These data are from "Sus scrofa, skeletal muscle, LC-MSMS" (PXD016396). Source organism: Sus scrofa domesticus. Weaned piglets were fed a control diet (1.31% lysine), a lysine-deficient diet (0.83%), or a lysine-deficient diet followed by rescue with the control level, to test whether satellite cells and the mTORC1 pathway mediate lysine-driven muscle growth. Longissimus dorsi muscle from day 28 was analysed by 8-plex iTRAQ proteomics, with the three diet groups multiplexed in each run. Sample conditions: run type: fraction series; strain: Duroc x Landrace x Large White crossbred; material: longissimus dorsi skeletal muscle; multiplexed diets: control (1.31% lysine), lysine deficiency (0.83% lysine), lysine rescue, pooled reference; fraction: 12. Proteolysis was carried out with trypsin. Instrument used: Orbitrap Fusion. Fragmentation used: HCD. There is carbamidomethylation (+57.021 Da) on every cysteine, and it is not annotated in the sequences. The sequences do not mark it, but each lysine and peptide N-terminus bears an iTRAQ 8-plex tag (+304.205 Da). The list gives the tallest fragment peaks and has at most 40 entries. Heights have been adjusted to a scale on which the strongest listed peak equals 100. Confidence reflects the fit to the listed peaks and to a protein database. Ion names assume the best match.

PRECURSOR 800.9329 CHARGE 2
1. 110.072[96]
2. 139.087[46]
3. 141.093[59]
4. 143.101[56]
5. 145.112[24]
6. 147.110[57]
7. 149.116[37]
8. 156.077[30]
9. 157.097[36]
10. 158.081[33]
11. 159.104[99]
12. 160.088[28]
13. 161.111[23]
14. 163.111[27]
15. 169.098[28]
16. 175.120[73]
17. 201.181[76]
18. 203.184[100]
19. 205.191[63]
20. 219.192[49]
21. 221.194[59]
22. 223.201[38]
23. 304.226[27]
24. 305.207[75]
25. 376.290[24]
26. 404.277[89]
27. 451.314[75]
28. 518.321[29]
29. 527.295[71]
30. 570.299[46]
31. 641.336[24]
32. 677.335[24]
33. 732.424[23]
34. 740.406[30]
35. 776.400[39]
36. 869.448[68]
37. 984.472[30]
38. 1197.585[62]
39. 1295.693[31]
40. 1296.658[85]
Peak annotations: 175.120 y1, 527.295 y5, 641.336 y7, 740.406 y8, 869.448 y9, 984.472 y10, 1197.585 y12, 404.277 b1, 518.321 b2, 732.424 b4, 376.290 a1
Peptide candidates:
* VNVDEVGGE[Dehydrated]ALGR (80%)